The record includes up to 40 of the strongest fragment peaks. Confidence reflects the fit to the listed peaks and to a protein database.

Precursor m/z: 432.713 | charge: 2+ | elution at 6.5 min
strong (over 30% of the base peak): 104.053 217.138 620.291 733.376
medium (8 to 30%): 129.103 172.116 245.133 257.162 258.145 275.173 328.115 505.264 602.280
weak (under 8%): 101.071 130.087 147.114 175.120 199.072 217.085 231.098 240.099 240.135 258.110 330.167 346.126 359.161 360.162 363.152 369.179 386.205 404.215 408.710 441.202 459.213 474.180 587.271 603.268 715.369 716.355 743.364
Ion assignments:
ion	m/z
y1	147.11
y2	275.17
y3	404.22
y4	505.26
y5	620.29
y6	733.38
b2	245.13
b3	360.16
y1-H2O	129.10
y1-NH3	130.09
y2-H2O	257.16
y2-NH3	258.15
y3-H2O	386.21
y5-H2O	602.28
y5-NH3	603.27
y6-H2O	715.37
y6-NH3	716.36
a2	217.14
DT-H2O internal	199.07
DT internal	217.09
TE internal	231.10
EQ-H2O internal	240.10
EQ internal	258.11
DTE-H2O internal	328.12
LDT internal	330.17
DTE internal	346.13
LDTE internal	459.21
immonium Q	101.07
immonium M	104.05
First choice: MLDTEQK [very high]
Modifications: none
Molecular formula: C35H61N9O14S
Backbone bonds with an ion: 6 of 6
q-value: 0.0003
Source protein: Small ribosomal subunit protein uS15 (rpsO, A0A8S0VY29)
Protein positions: 1-7
Species: Acididesulfobacillus acetoxydans

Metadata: Taxonomy: Acididesulfobacillus acetoxydans. The sample: strain: DSM 29876; material: cells; medium: anoxic basal medium with glycerol and yeast extract; time: mid-exponential phase; treatment: sulfate as electron acceptor (20 mM sulfate). Proteins were cut into peptides with trypsin. Peptides were fragmented with HCD and the spectra were recorded on Orbitrap Exploris 480.